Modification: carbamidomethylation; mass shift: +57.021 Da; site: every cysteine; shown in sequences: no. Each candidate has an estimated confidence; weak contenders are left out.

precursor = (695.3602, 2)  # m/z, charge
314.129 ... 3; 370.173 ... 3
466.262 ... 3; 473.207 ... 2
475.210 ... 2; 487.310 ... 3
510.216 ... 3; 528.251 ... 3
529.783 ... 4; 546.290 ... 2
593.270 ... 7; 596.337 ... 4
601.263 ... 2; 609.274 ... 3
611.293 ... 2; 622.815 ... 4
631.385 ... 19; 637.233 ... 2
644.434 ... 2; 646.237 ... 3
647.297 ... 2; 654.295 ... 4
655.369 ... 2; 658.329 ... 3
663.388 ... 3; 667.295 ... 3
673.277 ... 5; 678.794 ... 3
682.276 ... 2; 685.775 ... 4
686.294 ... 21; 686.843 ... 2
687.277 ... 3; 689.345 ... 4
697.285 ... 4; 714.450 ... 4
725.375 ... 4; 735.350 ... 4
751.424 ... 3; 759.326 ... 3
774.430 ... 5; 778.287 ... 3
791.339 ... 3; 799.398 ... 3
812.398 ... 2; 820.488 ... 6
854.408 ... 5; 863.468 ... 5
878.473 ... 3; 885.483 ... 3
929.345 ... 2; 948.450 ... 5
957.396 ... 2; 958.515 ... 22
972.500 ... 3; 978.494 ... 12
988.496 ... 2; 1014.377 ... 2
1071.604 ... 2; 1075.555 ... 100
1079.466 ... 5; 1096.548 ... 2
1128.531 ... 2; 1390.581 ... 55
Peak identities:
y5: 631.385
y7 +TM: 863.468
y8 +D: 978.494
y9 +P: 1075.555
b7: 759.326
b5-NH3: 510.216
precursor-NH3^2: 686.843
int. PDT: 314.129
Candidates: {"SNIPDTMPLFVR": "fairly confident"}
Chemical formula: C62H100N16O18S; Theoretical neutral mass: 1388.7122 Da; Error: -4.6 ppm; Bond coverage: 4 of 11; Protein: NADH:flavin oxidoreductase/NADH oxidase N-terminal domain-containing protein (PDIGIT_LOCUS683, A0A9W4U1U7); Protein positions: 245-256; Species: Periconia digitata; Residues whose order the peaks leave open: S1-I3, T6-M7, P8-R12

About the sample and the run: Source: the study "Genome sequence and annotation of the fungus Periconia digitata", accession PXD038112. The specimen is from Periconia digitata. Sample details: strain: Y3 (CNCM I-4278); material: mycelium. Proteolysis: trypsin. Measurements were performed with timsTOF Pro as the instrument.